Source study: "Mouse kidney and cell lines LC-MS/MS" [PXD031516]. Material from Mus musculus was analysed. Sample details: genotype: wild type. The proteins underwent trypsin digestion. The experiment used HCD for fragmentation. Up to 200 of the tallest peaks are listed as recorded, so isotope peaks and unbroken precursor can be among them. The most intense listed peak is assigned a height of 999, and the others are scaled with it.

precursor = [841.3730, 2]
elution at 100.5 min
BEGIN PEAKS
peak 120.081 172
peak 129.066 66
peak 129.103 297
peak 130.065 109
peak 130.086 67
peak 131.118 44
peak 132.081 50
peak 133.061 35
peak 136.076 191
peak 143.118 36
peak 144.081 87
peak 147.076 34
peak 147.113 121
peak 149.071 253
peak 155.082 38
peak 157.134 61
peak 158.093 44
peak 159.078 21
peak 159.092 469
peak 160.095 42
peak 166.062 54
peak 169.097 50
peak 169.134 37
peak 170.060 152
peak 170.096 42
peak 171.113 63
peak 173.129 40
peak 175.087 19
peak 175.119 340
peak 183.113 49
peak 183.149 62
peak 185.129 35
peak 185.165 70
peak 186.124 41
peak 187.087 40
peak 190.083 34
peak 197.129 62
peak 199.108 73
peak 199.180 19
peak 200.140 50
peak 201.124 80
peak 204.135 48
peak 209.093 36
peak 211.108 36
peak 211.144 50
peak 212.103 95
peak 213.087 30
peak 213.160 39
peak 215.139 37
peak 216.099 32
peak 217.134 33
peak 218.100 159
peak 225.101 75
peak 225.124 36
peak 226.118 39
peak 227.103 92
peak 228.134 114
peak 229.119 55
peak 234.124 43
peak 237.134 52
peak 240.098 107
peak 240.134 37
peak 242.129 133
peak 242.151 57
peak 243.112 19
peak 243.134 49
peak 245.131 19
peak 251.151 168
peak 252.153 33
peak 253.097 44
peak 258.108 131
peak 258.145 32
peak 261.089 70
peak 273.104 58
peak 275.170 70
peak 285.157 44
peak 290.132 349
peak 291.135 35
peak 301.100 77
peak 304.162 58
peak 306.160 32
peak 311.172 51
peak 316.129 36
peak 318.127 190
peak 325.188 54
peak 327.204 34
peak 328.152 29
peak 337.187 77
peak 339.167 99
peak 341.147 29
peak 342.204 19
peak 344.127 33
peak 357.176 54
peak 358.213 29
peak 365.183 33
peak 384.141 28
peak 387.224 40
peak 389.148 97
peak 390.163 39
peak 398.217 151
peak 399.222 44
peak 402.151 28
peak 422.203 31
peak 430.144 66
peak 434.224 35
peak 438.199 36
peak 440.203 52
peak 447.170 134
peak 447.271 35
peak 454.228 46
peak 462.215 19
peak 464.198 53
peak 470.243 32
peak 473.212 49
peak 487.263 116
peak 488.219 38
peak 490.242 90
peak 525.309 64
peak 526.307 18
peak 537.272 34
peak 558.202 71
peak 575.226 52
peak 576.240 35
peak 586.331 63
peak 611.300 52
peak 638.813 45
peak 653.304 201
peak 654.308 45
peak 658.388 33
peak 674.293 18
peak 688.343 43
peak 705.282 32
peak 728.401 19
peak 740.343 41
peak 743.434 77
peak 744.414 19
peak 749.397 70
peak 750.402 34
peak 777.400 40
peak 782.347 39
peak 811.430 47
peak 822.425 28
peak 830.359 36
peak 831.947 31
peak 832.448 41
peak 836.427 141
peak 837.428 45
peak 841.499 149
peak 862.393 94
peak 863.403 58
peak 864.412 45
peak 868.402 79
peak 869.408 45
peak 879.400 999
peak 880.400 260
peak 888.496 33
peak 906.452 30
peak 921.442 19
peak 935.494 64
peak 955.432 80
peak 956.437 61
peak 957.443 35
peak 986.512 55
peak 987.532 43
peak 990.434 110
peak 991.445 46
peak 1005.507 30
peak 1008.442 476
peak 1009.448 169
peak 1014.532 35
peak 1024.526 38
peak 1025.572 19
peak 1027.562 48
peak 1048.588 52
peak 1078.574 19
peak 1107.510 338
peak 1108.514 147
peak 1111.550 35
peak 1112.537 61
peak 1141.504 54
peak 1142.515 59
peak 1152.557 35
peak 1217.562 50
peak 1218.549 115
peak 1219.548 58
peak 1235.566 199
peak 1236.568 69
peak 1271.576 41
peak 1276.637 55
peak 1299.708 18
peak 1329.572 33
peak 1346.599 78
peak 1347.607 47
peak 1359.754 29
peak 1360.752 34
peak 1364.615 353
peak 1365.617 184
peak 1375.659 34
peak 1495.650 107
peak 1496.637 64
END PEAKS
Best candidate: WMEQVEPEYWER [99%]
Modifications: none; Theoretical neutral mass: 1680.7242 Da; Mass error: +4.3 ppm; Intensity explained: 49%; Backbone bonds with an ion: 11 of 11; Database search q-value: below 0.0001; Precursor neutral mass: 1680.731 Da; Residues whose order the peaks leave open: none
Labelled peaks:
879.400,y6
1008.442,y7
159.092,Imm-W
1364.615,y10
290.132,a2
175.119,y1
1107.510,y8
880.400,y6 isotope
653.304,y4
1235.566,y9
136.076,Imm-Y
318.127,b2
1365.617,y10 isotope
1009.448,y7 isotope
1108.514,y8 isotope
447.170,b3
258.108,int(EQ)
1218.549,y9-NH3
228.134,int(QV)
990.434,y7-H2O
1495.650,y11
240.098,int(EQ-H2O)
339.167,int(EQV-H2O)
389.148,int(MEQ)
227.103,int(EP)
490.242,y3
201.124,int(VE-CO)
1346.599,y10-H2O
199.108,int(EP-CO)
558.202,b4-NH3
261.089,int(ME)
1236.568,y9 isotope
1219.548,y9-NH3 isotope
304.162,y2
229.119,int(VE)
357.176,int(EQV)
575.226,b4
440.203,y6 2+
200.140,int(QV-CO)
1217.562,y9-H2O
473.212,y3-NH3
1347.607,y10-H2O isotope
454.228,int(QVEP)
991.445,y7-H2O isotope
654.308,y4 isotope
158.093,y1-NH3
160.095,Imm-W isotope
390.163,int(PEY)
782.347,y5
488.219,int(MEQV)
211.108,int(VE-H2O)
209.093,int(EP-H2O)
316.129,int(WE)
291.135,a2 isotope
674.293,b5